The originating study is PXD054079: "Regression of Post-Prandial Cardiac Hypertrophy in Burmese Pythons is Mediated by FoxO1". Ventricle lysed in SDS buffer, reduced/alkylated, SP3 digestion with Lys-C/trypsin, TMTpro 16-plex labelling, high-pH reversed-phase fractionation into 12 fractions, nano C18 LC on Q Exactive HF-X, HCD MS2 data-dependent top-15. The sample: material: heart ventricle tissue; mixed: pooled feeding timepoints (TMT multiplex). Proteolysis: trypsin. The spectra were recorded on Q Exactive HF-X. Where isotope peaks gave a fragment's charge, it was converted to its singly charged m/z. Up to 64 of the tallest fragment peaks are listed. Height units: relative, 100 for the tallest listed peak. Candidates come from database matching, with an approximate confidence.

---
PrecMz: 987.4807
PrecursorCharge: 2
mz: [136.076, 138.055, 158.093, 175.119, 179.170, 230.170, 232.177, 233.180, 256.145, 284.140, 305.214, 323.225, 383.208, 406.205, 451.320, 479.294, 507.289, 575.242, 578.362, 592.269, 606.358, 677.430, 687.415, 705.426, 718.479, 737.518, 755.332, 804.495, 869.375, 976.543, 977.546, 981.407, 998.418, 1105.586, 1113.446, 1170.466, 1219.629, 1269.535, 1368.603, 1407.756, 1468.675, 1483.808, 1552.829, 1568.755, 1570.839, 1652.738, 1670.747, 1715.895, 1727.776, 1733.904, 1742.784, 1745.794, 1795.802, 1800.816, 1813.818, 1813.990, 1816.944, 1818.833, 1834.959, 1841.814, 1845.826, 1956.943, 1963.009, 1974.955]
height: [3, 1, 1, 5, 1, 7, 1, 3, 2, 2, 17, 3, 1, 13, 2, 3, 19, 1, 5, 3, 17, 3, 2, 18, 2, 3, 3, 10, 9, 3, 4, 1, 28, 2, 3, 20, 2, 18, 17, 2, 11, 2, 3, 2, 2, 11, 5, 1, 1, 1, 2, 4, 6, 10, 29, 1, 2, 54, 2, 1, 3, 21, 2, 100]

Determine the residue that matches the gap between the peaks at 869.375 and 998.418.
Observed 129.043, residue mass 129.043, matched to glutamate (E).

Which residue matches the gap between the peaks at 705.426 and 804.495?
The residue matching the gap of 99.069 is valine (V), residue mass 99.068.

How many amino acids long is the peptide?
Peptide length = 15 residues.

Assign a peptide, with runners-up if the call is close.
1) [TMTpro]-W[Oxidation]VVVGDENYGEGSSR, 0.90

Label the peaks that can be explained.
998.418 -> y9; 1170.466 -> y11; 507.289 -> b1; 705.426 -> b3; 1269.535 -> y12; 606.358 -> b2; 1368.603 -> y13; 305.214 -> whole tag; 406.205 -> y4; 804.495 -> b4; 869.375 -> y8; 578.362 -> a2; 175.119 -> y1; 479.294 -> a1; 976.543 -> b6; 755.332 -> y7; 1113.446 -> y10; 592.269 -> y6; 677.430 -> a3; 136.076 -> Imm-Y; 1105.586 -> b7; 1219.629 -> b8; 687.415 -> b3-H2O; 1568.755 -> b11; 575.242 -> y6-NH3; 158.093 -> y1-NH3

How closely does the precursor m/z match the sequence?
The calculated m/z equals 987.4798; accordingly, the error equals +0.9 ppm.

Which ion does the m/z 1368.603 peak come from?
m/z 1368.603 is y13: the last 13 residues (VVGDENYGEGSSR), charge 1+.

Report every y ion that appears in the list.
y1, y4, y6, y7, y8, y9, y10, y11, y12 and y13.

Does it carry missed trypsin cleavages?
No, none.